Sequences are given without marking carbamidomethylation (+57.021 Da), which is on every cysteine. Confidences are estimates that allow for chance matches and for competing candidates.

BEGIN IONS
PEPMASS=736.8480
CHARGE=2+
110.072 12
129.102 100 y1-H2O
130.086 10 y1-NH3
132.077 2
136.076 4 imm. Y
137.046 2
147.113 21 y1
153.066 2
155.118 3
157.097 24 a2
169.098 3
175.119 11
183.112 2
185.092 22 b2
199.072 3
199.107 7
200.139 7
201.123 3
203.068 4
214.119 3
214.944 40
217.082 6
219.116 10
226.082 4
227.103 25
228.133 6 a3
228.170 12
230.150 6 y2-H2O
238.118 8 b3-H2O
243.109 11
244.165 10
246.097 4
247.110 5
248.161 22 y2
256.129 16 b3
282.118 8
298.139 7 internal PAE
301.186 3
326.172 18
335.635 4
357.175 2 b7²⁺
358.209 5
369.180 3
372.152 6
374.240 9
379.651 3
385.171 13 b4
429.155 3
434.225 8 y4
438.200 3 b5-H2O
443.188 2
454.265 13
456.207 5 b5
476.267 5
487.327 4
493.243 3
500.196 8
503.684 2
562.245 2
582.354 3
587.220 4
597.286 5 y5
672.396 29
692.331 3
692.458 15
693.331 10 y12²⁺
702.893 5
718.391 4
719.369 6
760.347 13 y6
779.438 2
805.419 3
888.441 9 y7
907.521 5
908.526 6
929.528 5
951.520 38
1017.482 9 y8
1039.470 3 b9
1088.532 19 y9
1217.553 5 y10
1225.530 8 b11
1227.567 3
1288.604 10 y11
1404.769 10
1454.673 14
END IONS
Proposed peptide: SPAEAEKYYGETK
Probability: 99%
Other contenders: none in contention
Molecular formula: C65H97N15O24
Calculated monoisotopic mass: 1471.6831 Da
Error: -1.1 ppm
Matched intensity: 45%
Backbone bonds with an ion: 11 of 12
Organism: Brachypodium distachyon
Order not shown by the fragments: G10-E11

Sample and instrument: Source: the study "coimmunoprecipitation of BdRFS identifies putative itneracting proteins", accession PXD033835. The biological source of the sample is Brachypodium distachyon. Proteins were proteolysed with trypsin. Analysis was carried out on Q Exactive HF. Charge deconvolution was applied to those fragments whose charge was readable.